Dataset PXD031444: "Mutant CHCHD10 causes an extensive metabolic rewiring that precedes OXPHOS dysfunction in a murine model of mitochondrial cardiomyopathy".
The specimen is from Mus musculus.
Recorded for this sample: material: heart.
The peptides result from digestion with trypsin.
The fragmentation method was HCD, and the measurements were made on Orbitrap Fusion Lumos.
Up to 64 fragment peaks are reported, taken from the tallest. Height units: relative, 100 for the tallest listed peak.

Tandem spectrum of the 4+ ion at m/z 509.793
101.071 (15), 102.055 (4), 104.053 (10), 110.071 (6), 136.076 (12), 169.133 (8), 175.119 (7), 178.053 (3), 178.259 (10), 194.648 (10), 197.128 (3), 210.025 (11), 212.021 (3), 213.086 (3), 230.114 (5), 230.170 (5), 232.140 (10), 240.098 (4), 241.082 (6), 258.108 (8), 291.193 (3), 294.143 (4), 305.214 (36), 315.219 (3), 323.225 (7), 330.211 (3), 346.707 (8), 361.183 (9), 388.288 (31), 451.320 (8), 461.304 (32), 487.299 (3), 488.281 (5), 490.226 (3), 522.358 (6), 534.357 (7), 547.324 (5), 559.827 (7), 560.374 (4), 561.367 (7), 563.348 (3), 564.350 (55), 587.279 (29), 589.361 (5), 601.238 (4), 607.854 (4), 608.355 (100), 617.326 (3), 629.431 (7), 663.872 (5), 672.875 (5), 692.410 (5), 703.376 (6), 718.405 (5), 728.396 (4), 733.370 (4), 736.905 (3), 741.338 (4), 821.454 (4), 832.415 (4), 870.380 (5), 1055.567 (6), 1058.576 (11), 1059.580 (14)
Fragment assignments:
- 175.119: y1
- 232.140: y2
- 361.183: y3
- 490.226: y4
- 587.279: y5
- 294.143: y5^2
- 559.827: y7^2
- 608.355: y8^2
- 672.875: y9^2
- 736.905: y10^2
- 564.350: b2
- 692.410: b3
- 346.707: b3^2
- 821.454: b4
- 663.872: y9-H2O^2
- 728.396: y10-NH3^2
- 547.324: b2-NH3
- 169.133: internal PV-CO
- 197.128: internal PV
- 230.114: internal QE-CO
- 240.098: internal QE-H2O
- 258.108: internal QE
- 561.367: internal K(tmtpro)Q
- 629.431: internal PVK(tmtpro)
- 101.071: Q immonium
- 102.055: E immonium
- 104.053: M immonium
- 305.214: whole tag
Proposed peptide: MK(tmtpro)QEPVK(tmtpro)PEEGR
Certainty: almost certain
Mods: a TMTpro tag on K2 and a TMTpro tag on K7
Cleavages seen: 9 of 11
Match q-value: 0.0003